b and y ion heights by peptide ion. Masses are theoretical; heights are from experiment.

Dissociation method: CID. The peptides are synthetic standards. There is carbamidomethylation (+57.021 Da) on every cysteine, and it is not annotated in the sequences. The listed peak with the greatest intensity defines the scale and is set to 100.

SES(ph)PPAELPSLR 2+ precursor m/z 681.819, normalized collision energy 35
217.082,4 = b2+;
288.203,2 = y2+;
357.711,11 = y6++;
375.235,9 = y3+;
384.080,9 = b3+;
441.756,6 = y8++;
472.288,96 = y4+;
481.133,3 = b4+;
490.282,100 = y9++;
573.781,10 = y10++;
578.186,39 = b5+;
585.372,43 = y5+;
638.303,5 = y11++;
649.223,18 = b6+;
714.414,14 = y6+;
778.266,2 = b7+;
785.452,10 = y7+;
882.504,12 = y8+;
891.350,9 = b8+;
979.557,27 = y9+;
988.402,1 = b9+;
1146.555,2 = y10+;
1188.518,4 = b11+

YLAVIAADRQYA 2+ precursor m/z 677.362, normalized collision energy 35
253.118,20 = y2+;
277.155,17 = b2+;
348.192,24 = b3+;
381.177,4 = y3+;
397.693,1 = y7++;
447.260,30 = b4+;
454.235,1 = y8++;
487.277,4 = b9++;
537.278,19 = y4+;
539.288,4 = y10++;
551.306,55 = b10++;
560.344,40 = b5+;
631.381,31 = b6+;
632.838,100 = b11++;
652.305,34 = y5+;
702.419,16 = b7+;
723.342,49 = y6+;
794.379,83 = y7+;
817.445,10 = b8+;
907.463,70 = y8+;
973.547,28 = b9+;
1006.532,13 = y9+;
1077.569,21 = y10+;
1101.605,100 = b10+

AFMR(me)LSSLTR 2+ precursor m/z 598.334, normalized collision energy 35
175.119,14 = y1+;
219.113,15 = b2+;
276.167,10 = y2+;
282.161,2 = y5++;
317.181,6 = b5++;
338.703,6 = y6++;
350.153,5 = b3+;
389.251,13 = y3+;
404.213,6 = b7++;
423.761,8 = y7++;
460.755,10 = b8++;
476.283,22 = y4+;
489.282,33 = y8++;
511.279,21 = b9++;
520.270,30 = b4+;
562.816,6 = y9++;
563.315,58 = y5+;
633.354,13 = b5+;
676.399,100 = y6+;
720.386,22 = b6+;
807.418,23 = b7+;
846.516,3 = y7+;
920.502,50 = b8+;
977.556,35 = y8+;
1021.550,73 = b9+

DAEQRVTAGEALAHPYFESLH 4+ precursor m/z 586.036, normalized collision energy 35
187.071,7 = b2+;
269.161,2 = y2+;
316.114,5 = b3+;
343.831,2 = y8+++;
350.175,9 = b6++;
356.193,5 = y3+;
405.205,2 = y10+++;
428.884,5 = y11+++;
446.714,7 = y7++;
464.728,7 = b9++;
471.898,5 = y12+++;
483.908,5 = b14+++;
485.235,12 = y4+;
490.905,7 = y13+++;
515.243,33 = y8++;
529.249,14 = b10++;
564.768,12 = b11++;
570.613,5 = b16+++;
600.274,12 = b5+;
607.304,21 = y10++;
621.310,12 = b12++;
632.304,5 = y5+;
642.822,47 = y11++;
656.828,5 = b13++;
691.661,2 = b19+++;
699.342,14 = b6+;
707.344,40 = y12++;
725.358,7 = b14++;
729.355,5 = b20+++;
735.854,74 = y13++;
742.703,5 = y20+++;
771.373,100 = y14++;
773.884,5 = b15++;
800.390,12 = b7+;
821.897,65 = y15++;
871.427,12 = b8+;
892.420,9 = y7+;
928.448,2 = b9+

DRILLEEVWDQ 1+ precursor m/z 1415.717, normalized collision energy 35
740.430,6 = b6+;
869.473,7 = b7+;
968.541,2 = b8+;
1154.620,19 = b9+;
1269.647,100 = b10+;
1300.690,52 = y10+

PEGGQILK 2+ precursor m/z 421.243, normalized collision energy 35
147.113,7 = y1+;
227.103,27 = b2+;
260.197,7 = y2+;
284.124,2 = b3+;
341.146,2 = b4+;
373.281,2 = y3+;
469.204,7 = b5+;
558.361,5 = y5+;
582.288,12 = b6+;
615.382,100 = y6+;
695.372,8 = b7+;
744.425,34 = y7+

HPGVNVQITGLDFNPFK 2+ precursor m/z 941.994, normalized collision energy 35
391.234,12 = y3+;
505.277,2 = y4+;
604.320,15 = b6+;
652.345,29 = y5+;
767.372,5 = y6+;
845.463,5 = b8+;
873.465,100 = y16++;
1038.526,15 = y9+;
1116.616,7 = b11+;
1151.609,7 = y10+;
1231.643,12 = b12+;
1279.668,7 = y11+;
1378.737,7 = y12+;
1492.779,15 = y13+;
1591.848,7 = y14+;
1648.869,71 = y15+

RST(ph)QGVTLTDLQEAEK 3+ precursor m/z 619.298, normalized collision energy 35
244.140,12 = b2+;
276.155,11 = y2+;
277.110,12 = b4++;
302.650,2 = y5++;
305.621,1 = b5++;
347.193,9 = y3+;
355.155,6 = b6++;
359.193,6 = y6++;
405.679,11 = b7++;
416.706,8 = y7++;
425.154,5 = b3+;
462.221,25 = b8++;
467.230,29 = y8++;
476.235,23 = y4+;
512.745,59 = b9++;
523.772,17 = y9++;
553.213,11 = b4+;
570.258,100 = b10++;
574.296,46 = y10++;
604.294,55 = y5+;
610.234,92 = b5+;
623.830,3 = y11++;
626.800,6 = b11++;
652.341,5 = y12++;
690.830,21 = b12++;
709.303,41 = b6+;
716.370,3 = y13++;
717.378,30 = y6+;
755.351,13 = b13++;
790.869,28 = b14++;
806.877,16 = y14++;
810.351,26 = b7+;
832.405,47 = y7+;
850.393,3 = y15++;
855.391,31 = b15++;
923.435,8 = b8+;
933.452,41 = y8+;
1024.482,2 = b9+;
1046.536,4 = y9+;
1139.509,4 = b10+;
1147.584,7 = y10+

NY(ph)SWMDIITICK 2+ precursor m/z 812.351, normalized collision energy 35
307.143,22 = y2+;
358.080,32 = b2+;
374.225,1 = y6++;
420.228,13 = y3+;
431.739,1 = y7++;
445.112,10 = b3+;
521.275,100 = y4+;
590.299,7 = y9++;
631.191,39 = b4+;
633.815,4 = y10++;
634.359,50 = y5+;
747.443,28 = y6+;
755.330,10 = y11++;
762.232,23 = b5+;
862.470,59 = y7+;
877.259,15 = b6+;
990.343,32 = b7+;
993.511,46 = y8+;
1103.427,59 = b8+;
1179.590,33 = y9+;
1204.474,7 = b9+;
1266.622,63 = y10+;
1317.558,7 = b10+;
1477.589,6 = b11+

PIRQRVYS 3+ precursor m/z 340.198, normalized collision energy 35
106.050,10 = y1+;
184.126,2 = b3++;
211.144,3 = b2+;
262.645,2 = y4++;
269.113,6 = y2+;
326.206,20 = b5++;
326.674,7 = y5++;
367.245,5 = b3+;
375.740,30 = b6++;
404.725,35 = y6++;
457.272,100 = b7++;
461.267,94 = y7++